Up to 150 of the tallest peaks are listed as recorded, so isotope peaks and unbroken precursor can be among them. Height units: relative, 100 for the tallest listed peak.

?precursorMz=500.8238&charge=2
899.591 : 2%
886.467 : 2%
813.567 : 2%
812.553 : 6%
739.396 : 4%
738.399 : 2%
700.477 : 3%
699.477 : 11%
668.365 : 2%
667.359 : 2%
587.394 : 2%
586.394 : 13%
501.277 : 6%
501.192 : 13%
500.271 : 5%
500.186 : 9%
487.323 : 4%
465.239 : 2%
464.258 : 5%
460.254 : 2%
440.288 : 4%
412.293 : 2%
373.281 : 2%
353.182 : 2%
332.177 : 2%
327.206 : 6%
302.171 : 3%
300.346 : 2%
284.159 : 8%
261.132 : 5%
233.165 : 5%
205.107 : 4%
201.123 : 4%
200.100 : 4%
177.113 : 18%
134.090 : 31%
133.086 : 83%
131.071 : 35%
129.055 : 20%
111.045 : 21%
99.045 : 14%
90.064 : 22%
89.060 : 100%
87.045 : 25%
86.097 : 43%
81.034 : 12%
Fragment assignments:
373.281 y3
487.323 y4
586.394 y5
699.477 y6
812.553 y7
899.591 y8
302.171 b3
284.159 b3-H2O
86.097 L/I immonium
587.394 y5 isotope
700.477 y6 isotope
Possible peptides:
#1 TSLIVNLLK: 0.90
#2 TSLLVNLIK: 0.05
The sequence fits with Ile and with Leu.
Calculated monoisotopic mass: 999.6328 Da | Matched intensity: 17% | Bond coverage: 6 of 8 | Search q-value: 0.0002 | Measured neutral mass: 999.633 Da

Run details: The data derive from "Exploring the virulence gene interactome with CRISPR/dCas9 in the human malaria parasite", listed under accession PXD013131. The analysed material came from Plasmodium falciparum 3D7. Sample details: strain: 3D7. Digestion: trypsin. Instrument = Q Exactive HF-X; fragmentation = HCD.